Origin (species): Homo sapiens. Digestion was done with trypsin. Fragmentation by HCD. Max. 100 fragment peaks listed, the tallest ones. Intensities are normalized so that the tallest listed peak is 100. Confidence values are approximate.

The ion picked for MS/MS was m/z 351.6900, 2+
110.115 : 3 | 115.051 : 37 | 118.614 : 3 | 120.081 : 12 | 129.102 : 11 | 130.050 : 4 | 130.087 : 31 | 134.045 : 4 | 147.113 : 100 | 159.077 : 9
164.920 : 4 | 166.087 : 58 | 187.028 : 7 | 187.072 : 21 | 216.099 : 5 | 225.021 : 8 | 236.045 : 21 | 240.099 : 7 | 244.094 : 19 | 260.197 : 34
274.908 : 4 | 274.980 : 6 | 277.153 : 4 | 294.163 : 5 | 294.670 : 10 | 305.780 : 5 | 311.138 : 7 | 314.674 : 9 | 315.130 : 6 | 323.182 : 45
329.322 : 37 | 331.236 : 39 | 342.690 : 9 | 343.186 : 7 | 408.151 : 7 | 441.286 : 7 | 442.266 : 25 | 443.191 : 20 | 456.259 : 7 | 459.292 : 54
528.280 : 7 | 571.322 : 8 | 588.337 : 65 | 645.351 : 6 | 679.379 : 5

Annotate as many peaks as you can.
147.113 [y1]; 588.337 [y5]; 459.292 [y4]; 323.182 [y6(2+)]; 331.236 [y3]; 115.051 [b2]; 260.197 [y2]; 130.087 [y1-NH3]; 442.266 [y4-NH3]; 187.072 [internal GE]; 443.191 [b5]; 244.094 [b3]; 129.102 [y1-H2O]; 294.670 [y5(2+)]; 314.674 [y6-NH3(2+)]; 159.077 [internal GE-CO]; 342.690 [p-H2O(2+)]; 343.186 [p-NH3(2+)]; 441.286 [y4-H2O]; 645.351 [y6]; 315.130 [internal GEQ]; 216.099 [a3]

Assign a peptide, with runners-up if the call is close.
GGEQAIK
Est. probability: 90%

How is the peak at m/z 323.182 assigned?
The peak at m/z 323.182 belongs to y6(2+), i.e. the last 6 residues (GEQAIK), charge 2+.

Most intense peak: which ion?
The ion y1 gives the peak at m/z 147.113; it corresponds to the last residue (K), charge 1+.

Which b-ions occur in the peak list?
b2, b3 and b5.